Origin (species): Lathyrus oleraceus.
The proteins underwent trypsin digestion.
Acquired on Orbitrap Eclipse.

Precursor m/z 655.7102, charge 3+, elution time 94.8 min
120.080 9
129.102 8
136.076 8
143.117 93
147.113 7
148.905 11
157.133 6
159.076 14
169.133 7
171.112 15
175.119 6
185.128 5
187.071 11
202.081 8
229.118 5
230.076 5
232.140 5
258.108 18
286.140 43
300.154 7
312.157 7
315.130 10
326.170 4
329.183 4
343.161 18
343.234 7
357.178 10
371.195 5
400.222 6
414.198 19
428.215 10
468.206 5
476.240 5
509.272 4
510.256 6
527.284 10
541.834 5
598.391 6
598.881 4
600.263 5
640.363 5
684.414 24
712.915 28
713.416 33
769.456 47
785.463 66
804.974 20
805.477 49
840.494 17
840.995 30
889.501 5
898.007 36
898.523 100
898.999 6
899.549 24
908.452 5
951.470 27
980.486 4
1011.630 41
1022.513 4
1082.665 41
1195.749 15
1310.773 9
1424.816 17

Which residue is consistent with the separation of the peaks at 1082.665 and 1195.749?
Between the peaks lies a gap of 113.084, matching leucine or isoleucine (L/I), for which the residue mass is 113.084.

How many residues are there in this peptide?
Number of residues: 19.

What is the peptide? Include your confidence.
GLDAAINDLALITGQRPVK, probability 99%

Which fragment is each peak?
143.117,a2
785.463,y7
769.456,y14 2+
286.140,b3
1082.665,y10
1011.630,y9
898.007,y17 2+
713.416,y13 2+ 13C
840.995,y16 2+ 13C
712.915,y13 2+
684.414,y6
804.974,y15 2+
414.198,internal-AIND
258.108,internal-DAA
343.161,internal-IND
840.494,y16 2+
1424.816,y13
171.112,b2
1195.749,y11
159.076,internal-TG
187.071,internal-DA
428.215,b5
357.178,b4
1310.773,y12
129.102,y1-H2O
202.081,internal-ND-CO
343.234,y3
147.113,y1
300.154,internal-LDA
157.133,internal-AI-CO
400.222,a5
371.195,internal-LDAA
230.076,internal-ND
889.501,y17-NH3 2+
541.834,y10 2+
229.118,internal-LD
185.128,internal-AI
329.183,a4

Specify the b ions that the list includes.
b2, b3, b4 and b5.

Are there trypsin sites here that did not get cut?
No missed cleavages.